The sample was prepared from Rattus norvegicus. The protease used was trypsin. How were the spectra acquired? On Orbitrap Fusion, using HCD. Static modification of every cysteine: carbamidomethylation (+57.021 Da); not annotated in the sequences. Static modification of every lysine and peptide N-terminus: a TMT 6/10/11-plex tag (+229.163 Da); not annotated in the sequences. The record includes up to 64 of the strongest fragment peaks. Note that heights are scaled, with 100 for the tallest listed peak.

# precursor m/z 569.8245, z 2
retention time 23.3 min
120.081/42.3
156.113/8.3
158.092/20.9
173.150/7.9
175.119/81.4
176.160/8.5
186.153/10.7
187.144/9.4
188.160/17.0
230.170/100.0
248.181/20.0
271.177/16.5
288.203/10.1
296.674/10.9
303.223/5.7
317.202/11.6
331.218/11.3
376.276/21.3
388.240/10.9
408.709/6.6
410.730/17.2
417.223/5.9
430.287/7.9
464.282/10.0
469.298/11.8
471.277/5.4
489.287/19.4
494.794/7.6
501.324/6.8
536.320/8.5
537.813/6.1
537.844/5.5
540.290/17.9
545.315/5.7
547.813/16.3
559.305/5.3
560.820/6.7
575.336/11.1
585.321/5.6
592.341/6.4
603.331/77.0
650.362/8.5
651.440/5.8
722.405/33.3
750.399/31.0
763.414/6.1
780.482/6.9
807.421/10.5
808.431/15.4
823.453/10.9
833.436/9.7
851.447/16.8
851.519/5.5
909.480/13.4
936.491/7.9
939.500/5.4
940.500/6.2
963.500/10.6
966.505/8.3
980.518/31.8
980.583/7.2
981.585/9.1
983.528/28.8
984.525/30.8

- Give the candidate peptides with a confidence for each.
  TGTNFTLR (prob. 99%)

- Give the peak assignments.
  120.08 -> immonium F, 158.09 -> y1-NH3, 175.12 -> y1, 230.17 -> tag ion, 271.18 -> y2-NH3, 288.20 -> y2, 303.22 -> a1, 331.22 -> b1, 388.24 -> b2, 471.28 -> b3-H2O, 489.29 -> b3, 536.32 -> y4, 560.82 -> parent-H2O²⁺, 575.34 -> a4, 585.32 -> b4-H2O, 603.33 -> b4, 650.36 -> y5, 722.41 -> a5, 750.40 -> b5, 808.43 -> y7, 823.45 -> a6, 833.44 -> b6-H2O, 851.45 -> b6

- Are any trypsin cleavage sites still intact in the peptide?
  Count: 0.

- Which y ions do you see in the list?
  y1, y2, y4, y5 and y7.

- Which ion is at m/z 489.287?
  The ion b3 gives the peak at m/z 489.287; it corresponds to the first 3 residues (TGT), charge 1+.